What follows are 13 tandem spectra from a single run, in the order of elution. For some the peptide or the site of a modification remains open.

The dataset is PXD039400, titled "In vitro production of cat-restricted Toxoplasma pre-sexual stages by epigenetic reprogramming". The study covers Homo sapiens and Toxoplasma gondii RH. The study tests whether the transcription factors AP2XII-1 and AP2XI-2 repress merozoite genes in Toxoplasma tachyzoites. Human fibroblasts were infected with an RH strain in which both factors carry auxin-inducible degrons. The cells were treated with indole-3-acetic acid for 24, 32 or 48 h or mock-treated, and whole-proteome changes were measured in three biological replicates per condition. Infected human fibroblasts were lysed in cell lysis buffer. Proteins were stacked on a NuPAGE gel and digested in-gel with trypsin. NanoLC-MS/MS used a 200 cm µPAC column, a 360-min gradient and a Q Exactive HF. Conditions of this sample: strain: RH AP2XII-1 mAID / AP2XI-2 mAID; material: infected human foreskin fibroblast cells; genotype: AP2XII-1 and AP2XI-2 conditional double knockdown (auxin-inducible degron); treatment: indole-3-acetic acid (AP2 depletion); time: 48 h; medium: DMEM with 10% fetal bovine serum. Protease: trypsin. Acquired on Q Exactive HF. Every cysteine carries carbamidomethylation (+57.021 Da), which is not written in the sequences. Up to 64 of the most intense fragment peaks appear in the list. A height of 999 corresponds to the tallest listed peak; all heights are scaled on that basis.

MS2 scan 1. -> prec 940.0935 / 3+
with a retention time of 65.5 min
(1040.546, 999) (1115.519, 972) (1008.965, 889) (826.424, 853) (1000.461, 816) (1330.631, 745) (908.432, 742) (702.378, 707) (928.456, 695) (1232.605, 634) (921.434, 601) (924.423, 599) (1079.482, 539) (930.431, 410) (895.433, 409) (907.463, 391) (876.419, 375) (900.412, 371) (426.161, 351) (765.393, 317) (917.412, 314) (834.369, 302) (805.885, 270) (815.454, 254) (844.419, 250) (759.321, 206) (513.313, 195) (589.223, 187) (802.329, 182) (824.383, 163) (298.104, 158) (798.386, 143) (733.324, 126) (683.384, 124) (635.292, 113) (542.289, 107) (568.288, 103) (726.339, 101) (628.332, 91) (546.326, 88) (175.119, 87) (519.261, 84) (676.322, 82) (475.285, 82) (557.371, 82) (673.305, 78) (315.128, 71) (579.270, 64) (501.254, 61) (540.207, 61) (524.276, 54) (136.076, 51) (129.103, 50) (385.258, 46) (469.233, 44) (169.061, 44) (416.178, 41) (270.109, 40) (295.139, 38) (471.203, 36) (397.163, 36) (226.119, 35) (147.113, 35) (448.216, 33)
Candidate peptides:
* AN(-17.03)EQYNVAEEDKNFNEEQHASQLK: 30%
* ANEQ(-17.03)YNVAEEDKNFNEEQHASQLK: 10%
* another sequence or form: 60%
The fragments leave the site open.
Ion assignments (best match): 129.10 y1-H2O | 136.08 immonium Y | 147.11 y1 | 169.06 b2 | 270.11 a3 | 298.10 b3 | 426.16 b4 | 448.22 int(YNVA) | 475.29 y4 | 546.33 y5 | 589.22 b5 | 683.38 y6 | 802.33 b7 | 844.42 y14++ | 900.41 y15-NH3++ | 1000.46 y17-NH3++ | 1008.97 y17++ | 1115.52 y19++ | 1330.63 y11

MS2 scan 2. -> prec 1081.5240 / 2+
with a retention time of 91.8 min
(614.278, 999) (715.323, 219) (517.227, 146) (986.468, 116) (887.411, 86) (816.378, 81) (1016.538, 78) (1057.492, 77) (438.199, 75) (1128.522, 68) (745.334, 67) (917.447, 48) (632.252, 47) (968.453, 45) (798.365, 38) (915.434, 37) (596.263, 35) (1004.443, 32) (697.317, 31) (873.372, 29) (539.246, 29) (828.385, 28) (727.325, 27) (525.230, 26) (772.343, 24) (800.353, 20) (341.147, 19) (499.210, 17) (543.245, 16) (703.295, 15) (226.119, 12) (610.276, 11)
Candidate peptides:
* TSAPSGSSSELAAVTVTPPQDSA isolated at M+2: 60%
* another sequence or form: 40%
Ion assignments: 226.12 int(PQ) | 341.15 int(PQD) | 438.20 int(PPQD) | 499.21 y5-H2O | 517.23 y5 | 525.23 int(PPQDS) | 596.26 y6-H2O | 614.28 y6 | 697.32 y7-H2O | 715.32 y7 | 873.37 b10-H2O | 915.43 y9 | 1004.44 b11 | 1057.49 b12-H2O | 1128.52 b13-H2O

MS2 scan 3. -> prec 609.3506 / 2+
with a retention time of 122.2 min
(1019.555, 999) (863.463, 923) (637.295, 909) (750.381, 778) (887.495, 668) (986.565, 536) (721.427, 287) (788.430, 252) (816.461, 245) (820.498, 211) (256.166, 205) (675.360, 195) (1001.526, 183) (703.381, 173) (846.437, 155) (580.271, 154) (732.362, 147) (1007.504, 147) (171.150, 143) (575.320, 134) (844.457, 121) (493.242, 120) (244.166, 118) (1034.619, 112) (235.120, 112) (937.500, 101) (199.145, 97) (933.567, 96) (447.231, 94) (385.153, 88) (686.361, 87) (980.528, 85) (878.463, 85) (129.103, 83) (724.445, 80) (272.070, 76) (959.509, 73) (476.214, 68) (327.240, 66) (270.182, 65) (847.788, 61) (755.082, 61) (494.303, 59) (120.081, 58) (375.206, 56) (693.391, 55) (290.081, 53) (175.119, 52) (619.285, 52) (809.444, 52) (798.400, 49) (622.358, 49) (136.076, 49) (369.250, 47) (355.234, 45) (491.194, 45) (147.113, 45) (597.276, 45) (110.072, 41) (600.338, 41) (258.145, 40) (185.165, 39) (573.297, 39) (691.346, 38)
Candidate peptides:
* VVGVLLGSW(+31.99)QK: 90%
Explained intensity: 50%
Residues whose order the peaks leave open: W9-Q10
Ion assignments: 129.10 y1-H2O | 147.11 y1 | 171.15 a2 | 199.15 b2 | 256.17 b3 | 258.15 y2-NH3 | 270.18 int(GVL) | 327.24 a4 | 355.23 b4 | 369.25 int(VGVL) | 476.21 y3-NH3 | 493.24 y3 | 580.27 y4 | 600.34 prec-H2O++ | 619.29 y5-H2O | 637.30 y5 | 732.36 y6-H2O | 750.38 y6 | 846.44 y7-NH3 | 863.46 y7 | 1019.56 y9

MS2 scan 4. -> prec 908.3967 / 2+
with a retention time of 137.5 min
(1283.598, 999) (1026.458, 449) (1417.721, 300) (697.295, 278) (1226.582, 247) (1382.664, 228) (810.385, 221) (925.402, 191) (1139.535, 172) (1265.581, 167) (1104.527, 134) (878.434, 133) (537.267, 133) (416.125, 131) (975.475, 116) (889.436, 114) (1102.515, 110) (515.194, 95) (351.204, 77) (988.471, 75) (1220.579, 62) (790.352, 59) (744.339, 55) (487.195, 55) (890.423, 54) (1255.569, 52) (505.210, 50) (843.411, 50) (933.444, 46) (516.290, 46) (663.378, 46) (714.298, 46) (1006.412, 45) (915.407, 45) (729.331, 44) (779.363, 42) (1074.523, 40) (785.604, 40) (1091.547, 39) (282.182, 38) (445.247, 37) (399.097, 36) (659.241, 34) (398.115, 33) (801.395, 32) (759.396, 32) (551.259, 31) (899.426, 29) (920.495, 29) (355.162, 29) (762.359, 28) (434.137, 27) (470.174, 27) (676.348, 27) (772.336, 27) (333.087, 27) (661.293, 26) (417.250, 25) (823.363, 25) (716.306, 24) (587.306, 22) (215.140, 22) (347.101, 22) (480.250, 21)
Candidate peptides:
* CN(+0.98)GTVGSITDLCGEFGK: 98%
Explained intensity: 63%
Residues whose order the peaks leave open: C1-G3, F15-K17
Ion assignments: 215.14 int(IT) | 333.09 b3 | 347.10 int(CGE) | 351.20 y3 | 416.13 b4-H2O | 434.14 b4 | 480.25 y4 | 505.21 y9-NH3++ | 515.19 b5-H2O | 537.27 y5 | 659.24 b7-H2O | 697.30 y6 | 762.36 y15-NH3++ | 772.34 b8-H2O | 790.35 b8 | 810.39 y7 | 925.40 y8 | 1006.41 b10 | 1026.46 y9 | 1139.54 y10 | 1226.58 y11 | 1265.58 y12-H2O | 1283.60 y12 | 1382.66 y13

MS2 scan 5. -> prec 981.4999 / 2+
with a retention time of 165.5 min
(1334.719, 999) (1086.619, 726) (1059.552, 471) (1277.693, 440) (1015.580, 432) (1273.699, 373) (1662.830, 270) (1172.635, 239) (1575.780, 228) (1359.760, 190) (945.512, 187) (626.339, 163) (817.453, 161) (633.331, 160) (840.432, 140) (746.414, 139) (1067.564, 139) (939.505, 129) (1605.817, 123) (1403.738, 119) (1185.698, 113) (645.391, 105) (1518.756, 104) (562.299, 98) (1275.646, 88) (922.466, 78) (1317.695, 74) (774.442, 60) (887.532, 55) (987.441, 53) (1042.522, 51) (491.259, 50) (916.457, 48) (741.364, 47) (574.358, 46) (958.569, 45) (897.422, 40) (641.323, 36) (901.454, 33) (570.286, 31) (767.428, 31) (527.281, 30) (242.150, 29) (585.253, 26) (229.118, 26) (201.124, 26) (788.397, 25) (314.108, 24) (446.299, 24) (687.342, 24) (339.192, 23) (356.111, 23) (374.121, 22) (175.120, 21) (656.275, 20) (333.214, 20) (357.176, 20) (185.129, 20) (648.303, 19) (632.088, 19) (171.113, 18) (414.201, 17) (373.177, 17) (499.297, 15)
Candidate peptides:
* VEEDESSVAGALEAGALSVK isolated at M+1: 99%
Explained intensity: 27%
Residues whose order the peaks leave open: V1-E2, E3-E5, G15-A16, S18-K20
Ion assignments: 201.12 a2 | 229.12 b2 | 242.15 int(GAL) | 333.21 y3 | 356.11 int(EED-H2O) | 374.12 int(EED) | 446.30 y4 | 499.30 y11-H2O++ | 574.36 y6 | 645.39 y7 | 774.44 y8 | 887.53 y9 | 922.47 y19-H2O++ | 958.57 y10 | 1015.58 y11 | 1086.62 y12 | 1185.70 y13 | 1359.76 y15

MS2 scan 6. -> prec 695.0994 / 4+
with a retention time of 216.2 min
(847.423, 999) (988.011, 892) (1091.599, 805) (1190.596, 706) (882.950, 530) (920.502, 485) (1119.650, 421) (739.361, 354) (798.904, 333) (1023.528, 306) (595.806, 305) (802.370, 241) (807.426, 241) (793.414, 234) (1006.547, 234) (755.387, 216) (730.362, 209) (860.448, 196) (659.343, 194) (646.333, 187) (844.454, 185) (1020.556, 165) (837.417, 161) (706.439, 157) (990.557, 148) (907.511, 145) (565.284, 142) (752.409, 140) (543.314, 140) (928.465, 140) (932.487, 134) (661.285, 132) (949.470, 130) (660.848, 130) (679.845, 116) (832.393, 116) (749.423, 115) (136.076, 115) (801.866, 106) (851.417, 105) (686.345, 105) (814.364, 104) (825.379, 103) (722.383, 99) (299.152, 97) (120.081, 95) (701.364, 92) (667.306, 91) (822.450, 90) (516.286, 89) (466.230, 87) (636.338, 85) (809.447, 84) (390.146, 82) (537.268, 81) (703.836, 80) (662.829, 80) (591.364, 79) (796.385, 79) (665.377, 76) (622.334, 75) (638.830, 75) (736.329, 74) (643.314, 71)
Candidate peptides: unidentified

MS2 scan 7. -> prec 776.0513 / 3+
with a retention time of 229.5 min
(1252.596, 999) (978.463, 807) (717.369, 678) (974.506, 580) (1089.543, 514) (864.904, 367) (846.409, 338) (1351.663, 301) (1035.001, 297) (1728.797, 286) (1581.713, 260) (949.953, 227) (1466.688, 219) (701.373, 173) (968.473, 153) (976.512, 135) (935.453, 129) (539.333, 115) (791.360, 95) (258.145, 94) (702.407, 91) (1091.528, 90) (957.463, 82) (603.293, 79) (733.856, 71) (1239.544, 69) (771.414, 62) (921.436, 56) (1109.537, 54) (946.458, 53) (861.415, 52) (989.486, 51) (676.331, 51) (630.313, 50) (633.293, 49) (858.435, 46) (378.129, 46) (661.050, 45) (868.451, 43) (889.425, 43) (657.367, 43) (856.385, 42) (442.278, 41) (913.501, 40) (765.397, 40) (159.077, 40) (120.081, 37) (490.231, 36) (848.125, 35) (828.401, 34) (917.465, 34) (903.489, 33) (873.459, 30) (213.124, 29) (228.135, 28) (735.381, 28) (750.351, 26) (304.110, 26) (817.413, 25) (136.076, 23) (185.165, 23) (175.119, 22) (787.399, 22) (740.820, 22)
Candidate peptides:
* SAVIGGIFDDVYDKEPW(+31.99)NLR: 85%
* another sequence or form: 15%
Explained intensity: 77%
Residues whose order the peaks leave open: S1-A2, P16-L19
Ion assignments: 120.08 immonium F | 136.08 immonium Y | 159.08 b2 | 175.12 y1 | 228.14 int(NL) | 258.15 b3 | 378.13 int(FDD) | 603.29 y4-NH3 | 676.33 y10++ | 717.37 y5 | 733.86 y11++ | 791.36 y12++ | 828.40 y6-H2O | 846.41 y6 | 856.39 y13-NH3++ | 864.90 y13++ | 921.44 y14++ | 949.95 y15++ | 957.46 b10-H2O | 974.51 y7 | 978.46 y16++ | 1035.00 y17++ | 1089.54 y8 | 1252.60 y9 | 1351.66 y10 | 1466.69 y11 | 1581.71 y12 | 1728.80 y13

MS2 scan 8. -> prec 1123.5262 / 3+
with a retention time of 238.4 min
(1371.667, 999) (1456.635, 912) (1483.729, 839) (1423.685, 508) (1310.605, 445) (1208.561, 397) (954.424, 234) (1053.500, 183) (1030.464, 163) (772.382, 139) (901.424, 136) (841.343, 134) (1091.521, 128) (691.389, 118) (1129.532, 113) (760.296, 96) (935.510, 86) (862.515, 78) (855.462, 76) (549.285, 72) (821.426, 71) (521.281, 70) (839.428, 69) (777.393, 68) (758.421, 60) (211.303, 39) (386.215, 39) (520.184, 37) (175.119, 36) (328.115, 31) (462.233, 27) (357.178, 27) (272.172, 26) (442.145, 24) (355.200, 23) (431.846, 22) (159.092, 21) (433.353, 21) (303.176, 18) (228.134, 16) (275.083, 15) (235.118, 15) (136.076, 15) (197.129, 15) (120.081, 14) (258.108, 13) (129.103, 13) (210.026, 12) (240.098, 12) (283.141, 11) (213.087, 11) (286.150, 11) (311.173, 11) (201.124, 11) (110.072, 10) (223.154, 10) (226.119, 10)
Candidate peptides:
* VQEIPHEGTFGDIVWSDPDDVEEWAENPR isolated at M+2: 90%
Explained intensity: 39%
Residues whose order the peaks leave open: V1-Q2, I4-D12, V14-D17, P18-D20, W24-E26
Ion assignments: 110.07 immonium H | 120.08 immonium F | 159.09 immonium W | 175.12 y1 | 228.13 b2 | 272.17 y2 | 328.12 int(DPD) | 357.18 b3 | 386.22 y3 | 772.38 y6 | 901.42 y7 | 1030.46 y8 | 1129.53 y9 | 1310.61 b12 | 1423.69 b13 | 1456.64 y12

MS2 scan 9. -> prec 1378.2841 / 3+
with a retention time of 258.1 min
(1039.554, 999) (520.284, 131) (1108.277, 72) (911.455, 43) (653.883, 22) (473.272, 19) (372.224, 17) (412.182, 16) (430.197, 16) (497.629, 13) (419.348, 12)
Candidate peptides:
* TAGEACDLLQEAEQEESESAAALEAAEDGDPPRTDTPQK isolated at M+3: 50%
* TAGEACDLLQ(+0.98)EAEQEESESAAALEAAEDGDPPRTDTPQK isolated at M+2: 5%
* TAGEACDLLQEAEQ(+0.98)EESESAAALEAAEDGDPPRTDTPQK isolated at M+2: 5%
* another sequence or form: 40%
Deamidation and a 13C precursor both add about 1 Da.
Ion assignments (best match): 372.22 y3 | 412.18 b5-H2O | 430.20 b5 | 473.27 y4 | 520.28 y9++ | 1039.55 y9

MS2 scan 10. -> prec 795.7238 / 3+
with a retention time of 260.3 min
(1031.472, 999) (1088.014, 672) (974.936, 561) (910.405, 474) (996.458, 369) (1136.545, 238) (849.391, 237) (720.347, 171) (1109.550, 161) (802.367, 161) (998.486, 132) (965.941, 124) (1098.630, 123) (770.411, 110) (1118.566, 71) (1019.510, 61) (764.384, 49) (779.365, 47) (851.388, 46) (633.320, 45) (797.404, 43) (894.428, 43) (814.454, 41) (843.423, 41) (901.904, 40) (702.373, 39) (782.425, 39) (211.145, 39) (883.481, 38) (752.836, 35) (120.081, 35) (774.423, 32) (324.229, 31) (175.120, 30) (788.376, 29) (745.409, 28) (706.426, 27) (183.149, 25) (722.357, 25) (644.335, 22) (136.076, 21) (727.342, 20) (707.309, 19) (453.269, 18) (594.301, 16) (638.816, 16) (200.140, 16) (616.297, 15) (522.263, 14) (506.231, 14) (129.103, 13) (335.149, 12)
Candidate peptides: none found

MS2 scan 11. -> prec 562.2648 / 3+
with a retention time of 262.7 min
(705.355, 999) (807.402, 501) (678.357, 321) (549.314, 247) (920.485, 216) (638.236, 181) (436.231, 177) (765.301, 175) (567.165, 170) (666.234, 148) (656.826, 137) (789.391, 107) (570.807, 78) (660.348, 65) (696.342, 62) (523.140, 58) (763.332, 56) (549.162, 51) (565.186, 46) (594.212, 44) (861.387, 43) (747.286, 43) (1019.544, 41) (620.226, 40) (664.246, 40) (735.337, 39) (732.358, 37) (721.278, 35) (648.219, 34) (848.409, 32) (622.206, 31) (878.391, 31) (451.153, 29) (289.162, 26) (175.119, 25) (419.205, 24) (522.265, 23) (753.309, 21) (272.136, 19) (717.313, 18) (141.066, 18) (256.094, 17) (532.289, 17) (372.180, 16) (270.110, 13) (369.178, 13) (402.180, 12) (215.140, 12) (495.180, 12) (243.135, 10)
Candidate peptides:
* GTDPGDVVIEELFNR with an aluminium ion in place of three protons (+23.958 Da) (unlocalised): 90%
Ion assignments: 141.07 b2-H2O | 175.12 y1 | 215.14 int(IE-CO) | 243.14 int(IE) | 270.11 int(PGD) | 272.14 y2-NH3 | 289.16 y2 | 369.18 int(PGDV) | 372.18 int(IEE) | 419.21 y3-NH3 | 436.23 y3 | 532.29 y4-NH3 | 549.31 y4 | 567.17 b6 | 638.24 a7 | 648.22 b7-H2O | 660.35 y5-H2O | 666.23 b7 | 678.36 y5 | 747.29 b8-H2O | 765.30 b8 | 789.39 y6-H2O | 807.40 y6 | 878.39 b9 | 920.49 y7 | 1019.54 y8

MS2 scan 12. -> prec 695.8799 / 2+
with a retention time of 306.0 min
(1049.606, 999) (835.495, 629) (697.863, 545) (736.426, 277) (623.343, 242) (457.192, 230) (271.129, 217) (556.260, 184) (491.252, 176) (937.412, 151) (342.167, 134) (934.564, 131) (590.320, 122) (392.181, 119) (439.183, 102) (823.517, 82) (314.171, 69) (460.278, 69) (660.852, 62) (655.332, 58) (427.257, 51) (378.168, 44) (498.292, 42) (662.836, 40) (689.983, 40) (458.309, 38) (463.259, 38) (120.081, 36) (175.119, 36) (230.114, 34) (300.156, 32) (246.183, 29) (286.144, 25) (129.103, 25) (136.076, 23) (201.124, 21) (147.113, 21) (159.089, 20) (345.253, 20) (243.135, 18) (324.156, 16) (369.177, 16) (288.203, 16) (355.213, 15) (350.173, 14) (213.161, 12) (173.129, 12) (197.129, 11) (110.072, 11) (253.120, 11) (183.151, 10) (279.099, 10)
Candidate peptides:
* (+27.99)-ELADVVLYDVVK: 90%
Explained intensity: 55%
Residues whose order the peaks leave open: E1-L2
Ion assignments: 129.10 y1-H2O | 136.08 immonium Y | 147.11 y1 | 213.16 int(VL) | 243.14 a2 | 246.18 y2 | 253.12 b2-H2O | 271.13 b2 | 279.10 int(YD) | 300.16 int(LAD) | 314.17 a3 | 324.16 b3-H2O | 342.17 b3 | 345.25 y3 | 378.17 int(YDV) | 392.18 int(LYD) | 427.26 int(DVVL) | 439.18 b4-H2O | 457.19 b4 | 460.28 y4 | 491.25 int(VLYD) | 556.26 b5 | 623.34 y5 | 655.33 b6 | 736.43 y6 | 835.50 y7 | 934.56 y8

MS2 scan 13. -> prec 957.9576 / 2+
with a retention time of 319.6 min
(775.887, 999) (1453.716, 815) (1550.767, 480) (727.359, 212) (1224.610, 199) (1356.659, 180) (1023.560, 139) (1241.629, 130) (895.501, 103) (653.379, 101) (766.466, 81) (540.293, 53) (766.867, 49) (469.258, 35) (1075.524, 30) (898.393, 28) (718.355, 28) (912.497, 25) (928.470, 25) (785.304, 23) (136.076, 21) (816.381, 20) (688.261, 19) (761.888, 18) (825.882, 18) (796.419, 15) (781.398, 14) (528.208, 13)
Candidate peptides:
* YSNPPDW(+31.99)QEILAFFR: 90%
Explained intensity: 93%
Residues whose order the peaks leave open: Y1-N3, F13-R15
Ion assignments: 136.08 immonium Y | 469.26 y3 | 528.21 int(PPDW(+31.99)) | 540.29 y4 | 653.38 y5 | 688.26 int(PDW(+31.99)QE) | 718.36 y11-H2O++ | 727.36 y11++ | 766.47 y6 | 775.89 y12++ | 895.50 y7 | 1023.56 y8 | 1224.61 y9-NH3 | 1241.63 y9 | 1356.66 y10 | 1453.72 y11 | 1550.77 y12